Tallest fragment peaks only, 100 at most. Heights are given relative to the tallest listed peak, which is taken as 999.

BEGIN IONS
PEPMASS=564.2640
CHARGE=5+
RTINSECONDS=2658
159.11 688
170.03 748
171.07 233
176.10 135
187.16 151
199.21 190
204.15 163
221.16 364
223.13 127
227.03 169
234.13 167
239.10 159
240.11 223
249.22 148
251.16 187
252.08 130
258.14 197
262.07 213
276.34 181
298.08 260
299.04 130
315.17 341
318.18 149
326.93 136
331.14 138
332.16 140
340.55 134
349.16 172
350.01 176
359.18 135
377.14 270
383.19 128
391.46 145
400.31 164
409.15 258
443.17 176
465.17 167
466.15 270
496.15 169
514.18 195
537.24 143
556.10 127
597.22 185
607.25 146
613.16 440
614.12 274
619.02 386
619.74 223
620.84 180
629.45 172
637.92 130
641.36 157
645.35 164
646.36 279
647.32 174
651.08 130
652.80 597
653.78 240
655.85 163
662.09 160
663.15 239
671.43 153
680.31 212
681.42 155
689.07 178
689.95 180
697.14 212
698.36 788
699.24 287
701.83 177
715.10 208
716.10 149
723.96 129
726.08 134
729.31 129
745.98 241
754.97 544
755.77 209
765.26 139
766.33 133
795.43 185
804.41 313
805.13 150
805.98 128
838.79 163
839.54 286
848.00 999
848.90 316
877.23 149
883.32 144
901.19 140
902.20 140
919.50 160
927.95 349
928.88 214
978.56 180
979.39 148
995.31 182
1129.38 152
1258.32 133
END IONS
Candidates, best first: {"WQQGNTFTC[+57.0215]SVLHEGLH[+57.0215]NHHTEK": 0.30, "WQQGNTFTC[+57.0215]SVLHE[+57.0215]GLHNHHTEK": 0.20, "WQQGNTFTC[+57.0215]SVLH[+57.0215]EGLHNHHTEK": 0.20, "none of these": 0.30}
These differ only in where the modification sits.
Measured neutral mass: 2816.284 Da
Labelled peaks, taking the likeliest candidate:
Imm-W: 159.11
b2-NH3+: 298.08
b2+: 315.17
y3-H2O+: 359.18
y3+: 377.14
b3+: 443.17
y4+: 514.18
b5-NH3+: 597.22
y15+++: 619.02
y5+: 651.08
y16+++: 652.80
y11++: 698.36
y12++: 754.97
y6+: 765.26
y13++: 804.41
y14++: 848.00
y15++: 927.95
y16++: 978.56
y9+: 1129.38

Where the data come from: The analysed material came from Plasmodium berghei ANKA. The study examines how the guanylyl cyclase GCα is regulated in Plasmodium berghei, identifying membrane cofactors UGO and SLF needed for schizont egress and gametocyte stimulation. Co-immunoprecipitations from purified gametocytes were analysed by mass spectrometry to find GCα interaction partners. Sample details: strain: ANKA; material: purified gametocytes; extract: co-immunoprecipitation, on-bead trypsin digest. The proteins underwent trypsin digestion. Spectra were acquired on Orbitrap Fusion Lumos. MS2 resolution: low (0.5 m/z tolerance).